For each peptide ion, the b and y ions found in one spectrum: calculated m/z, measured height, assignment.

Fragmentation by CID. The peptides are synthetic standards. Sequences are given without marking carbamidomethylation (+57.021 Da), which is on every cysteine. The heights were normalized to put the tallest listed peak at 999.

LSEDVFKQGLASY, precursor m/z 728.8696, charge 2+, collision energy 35
269.113 170 y2
330.166 20 b3
340.150 120 y3
445.193 90 b4
453.234 30 y4
457.243 20 y8 2+
510.256 60 y5
544.261 320 b5
559.298 40 b10 2+
564.290 20 y10 2+
594.817 100 b11 2+
628.812 60 y11 2+
638.314 509 y6
672.328 30 y12 2+
691.330 240 b6
766.409 529 y7
819.425 140 b7
913.478 999 y8
947.483 200 b8
1004.505 140 b9
1012.546 150 y9
1117.589 649 b10
1127.573 120 y10
1188.626 619 b11
1256.616 40 y11
1275.658 40 b12
1343.648 10 y12

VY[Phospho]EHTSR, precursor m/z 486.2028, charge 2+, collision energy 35
175.119 210 y1
250.632 40 y4 2+
262.151 240 y2
315.154 140 y5 2+
343.105 500 b2
355.631 120 b5 2+
363.199 300 y3
399.147 240 b6 2+
436.669 999 y6 2+
472.148 380 b3
500.258 460 y4
609.207 280 b4
629.300 569 y5
710.255 50 b5
797.287 150 b6
872.330 120 y6

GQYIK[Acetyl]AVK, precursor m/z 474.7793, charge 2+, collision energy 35
147.113 80 y1
186.087 290 b2
246.181 40 y2
317.218 90 y3
349.151 160 b3
382.239 80 y6 2+
446.269 20 y7 2+
462.235 70 b4
487.324 160 y4
600.408 300 y5
632.340 70 b5
703.377 50 b6
763.471 999 y6
802.446 400 b7

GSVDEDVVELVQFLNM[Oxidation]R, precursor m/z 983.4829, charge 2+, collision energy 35
322.154 20 y2
359.156 10 b4
436.197 450 y3
488.199 30 b5
518.784 10 y8 2+
549.281 210 y4
583.305 20 y9 2+
603.226 40 b6
632.840 160 y10 2+
682.374 20 y11 2+
696.350 579 y5
702.294 110 b7
739.887 20 y12 2+
801.362 170 b8
804.409 40 y13 2+
824.408 999 y6
861.922 30 y14 2+
911.456 40 y15 2+
923.477 529 y7
930.405 110 b9
954.972 60 y16 2+
1036.561 290 y8
1043.489 200 b10
1142.558 390 b11
1165.603 480 y9
1264.672 340 y10
1270.616 190 b12
1363.740 60 y11
1417.685 130 b13
1478.767 60 y12
1530.769 290 b14
1607.810 10 y13
1644.812 40 b15
1722.837 150 y14
1791.847 50 b16

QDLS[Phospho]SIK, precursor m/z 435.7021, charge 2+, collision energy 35
147.113 50 y1
244.093 90 b2
257.617 20 y4 2+
260.197 50 y2
314.159 20 y5 2+
357.177 20 b3
371.673 999 y6 2+
514.227 30 y4
524.175 20 b4
611.207 30 b5
627.311 200 y5
724.291 40 b6
742.338 40 y6

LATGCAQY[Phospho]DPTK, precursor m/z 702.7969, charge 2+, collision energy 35
248.160 20 y2
286.176 30 b3
343.198 10 b4
345.213 280 y3
416.168 20 y6 2+
460.240 90 y4
503.228 50 b5
531.702 80 y8 2+
560.212 60 y9 2+
574.265 50 b6
610.736 999 y10 2+
646.255 100 y11 2+
831.328 230 y6
902.366 380 y7
945.354 60 b8
1060.380 250 b9
1062.396 80 y8
1119.418 200 y9
1220.465 60 y10
1258.481 30 b11

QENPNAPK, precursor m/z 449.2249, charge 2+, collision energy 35
147.113 20 y1
215.126 10 y4 2+
244.166 370 y2
258.108 100 b2
263.653 20 y5 2+
315.203 90 y3
320.674 140 y6 2+
372.151 999 b3
429.246 60 y4
469.204 10 b4
526.298 549 y5
583.247 20 b5
640.341 180 y6
654.284 70 b6
769.384 20 y7

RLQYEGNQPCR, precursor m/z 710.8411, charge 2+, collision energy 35
270.192 34 b2
398.251 103 b3
432.202 241 y3
495.244 69 b8 2+
560.261 103 y4
561.314 172 b4
674.304 103 y5
690.357 999 b5
731.325 861 y6
747.378 69 b6
860.368 138 y7
861.421 276 b7
989.480 930 b8
1023.431 172 y8
1151.490 138 y9
1246.563 172 b10
1264.574 310 y10

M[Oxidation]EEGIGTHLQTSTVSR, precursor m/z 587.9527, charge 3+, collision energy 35
262.151 24 y2
275.153 12 y5 2+
277.085 85 b2
361.219 24 y3
389.706 12 y7 2+
406.128 146 b3
436.184 49 b8 2+
446.248 85 y8 2+
462.267 49 y4
463.149 61 b4
492.726 37 b9 2+
514.778 122 y9 2+
549.299 146 y5
556.756 146 b10 2+
565.302 110 y10 2+
576.233 475 b5
593.812 134 y11 2+
607.280 24 b11 2+
633.255 24 b6
650.347 292 y6
678.865 999 y13 2+
701.319 37 b13 2+
734.303 207 b7
743.386 938 y14 2+
750.854 37 b14 2+
778.405 146 y7
794.370 24 b15 2+
807.908 171 y15 2+
871.361 24 b8
891.489 73 y8
1028.548 24 y9

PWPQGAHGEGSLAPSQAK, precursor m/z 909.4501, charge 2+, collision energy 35
284.139 20 b2
509.251 10 b4
530.293 150 y5
601.330 40 y6
637.309 20 b6
714.414 10 y7
767.884 999 y16 2+
774.368 50 b7
801.446 30 y8
836.397 30 b17 2+
858.468 50 y9
860.924 80 y17 2+
960.432 40 b9
987.511 20 y10
1044.532 90 y11
1181.591 100 y12
1217.570 40 b12
1252.628 20 y13
1288.607 190 b13
1309.650 60 y14
1534.761 90 y16